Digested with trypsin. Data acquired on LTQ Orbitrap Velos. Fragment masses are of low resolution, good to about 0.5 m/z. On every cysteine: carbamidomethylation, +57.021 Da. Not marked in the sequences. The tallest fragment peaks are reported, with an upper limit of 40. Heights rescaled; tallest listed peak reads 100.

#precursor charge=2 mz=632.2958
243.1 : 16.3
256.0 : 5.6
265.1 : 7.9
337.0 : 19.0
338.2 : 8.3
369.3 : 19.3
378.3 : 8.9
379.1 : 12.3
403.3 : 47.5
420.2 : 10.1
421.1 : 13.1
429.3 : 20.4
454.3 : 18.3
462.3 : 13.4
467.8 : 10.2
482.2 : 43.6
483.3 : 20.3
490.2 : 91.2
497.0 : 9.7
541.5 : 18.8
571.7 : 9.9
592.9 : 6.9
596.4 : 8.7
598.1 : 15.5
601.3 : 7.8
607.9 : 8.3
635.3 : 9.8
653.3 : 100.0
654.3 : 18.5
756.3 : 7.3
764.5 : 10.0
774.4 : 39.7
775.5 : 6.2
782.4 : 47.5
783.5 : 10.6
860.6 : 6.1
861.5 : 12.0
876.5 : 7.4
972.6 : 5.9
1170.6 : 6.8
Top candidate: [Gln->pyro-Glu]-QAWLEYSPMR (high)
Modified residues: cyclisation to pyroglutamate on the N-terminus
Precursor error: +1.3 ppm
Cleavages seen: 6 of 9
Order not shown by the fragments: Q1-A2, P8-R10
Peak assignments: 369.3 is b3; 403.3 is y3; 454.3 is a4; 482.2 is b4; 490.2 is y4; 541.5 is y8^2; 635.3 is y5-H2O; 653.3 is y5; 654.3 is y5 13C; 756.3 is b6-H2O; 764.5 is y6-H2O; 774.4 is b6; 775.5 is b6 13C; 782.4 is y6; 783.5 is y6 13C; 861.5 is b7